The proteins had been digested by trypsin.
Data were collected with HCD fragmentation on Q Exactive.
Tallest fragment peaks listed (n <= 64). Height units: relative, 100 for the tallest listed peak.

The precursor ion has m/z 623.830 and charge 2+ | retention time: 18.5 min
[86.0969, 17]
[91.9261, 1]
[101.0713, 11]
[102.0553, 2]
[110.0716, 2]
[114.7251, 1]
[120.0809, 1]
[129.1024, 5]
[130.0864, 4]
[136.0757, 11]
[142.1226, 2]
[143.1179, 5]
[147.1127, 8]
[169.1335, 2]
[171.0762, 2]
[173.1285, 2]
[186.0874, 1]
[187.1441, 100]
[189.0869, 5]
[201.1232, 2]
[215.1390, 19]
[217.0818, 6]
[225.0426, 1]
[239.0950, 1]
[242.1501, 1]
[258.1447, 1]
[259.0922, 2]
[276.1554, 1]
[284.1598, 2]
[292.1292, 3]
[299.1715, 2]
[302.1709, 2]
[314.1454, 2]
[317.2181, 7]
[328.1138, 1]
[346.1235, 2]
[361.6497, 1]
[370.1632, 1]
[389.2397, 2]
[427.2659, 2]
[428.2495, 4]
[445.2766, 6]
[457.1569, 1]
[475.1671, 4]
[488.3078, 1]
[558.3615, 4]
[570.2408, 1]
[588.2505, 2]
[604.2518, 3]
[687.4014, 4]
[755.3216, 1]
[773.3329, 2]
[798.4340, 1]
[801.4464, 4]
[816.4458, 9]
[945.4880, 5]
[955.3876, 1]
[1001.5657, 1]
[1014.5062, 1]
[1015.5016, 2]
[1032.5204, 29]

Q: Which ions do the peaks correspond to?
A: 147.1127 = y1+; 317.2181 = y3+; 445.2766 = y4+; 558.3615 = y5+; 687.4014 = y6+; 816.4458 = y7+; 945.4880 = y8+; 1032.5204 = y9+; 215.1390 = b2+; 302.1709 = b3+; 129.1024 = y1-H2O+; 130.0864 = y1-NH3+; 427.2659 = y4-H2O+; 428.2495 = y4-NH3+; 798.4340 = y7-H2O+; 1014.5062 = y9-H2O+; 1015.5016 = y9-NH3+; 284.1598 = b3-H2O+; 187.1441 = a2+; 173.1285 = internal LS-CO; 186.0874 = internal QG; 189.0869 = internal SE-CO; 201.1232 = internal LS; 217.0818 = internal SE; 242.1501 = internal IQ; 259.0922 = internal EE; 299.1715 = internal IQG; 328.1138 = internal SEE-H2O; 346.1235 = internal SEE; 475.1671 = internal SEEE; 86.0969 = imm(L/I); 101.0713 = imm(Q); 102.0553 = imm(E)

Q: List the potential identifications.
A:
  TLSEEEIQGIK [very high]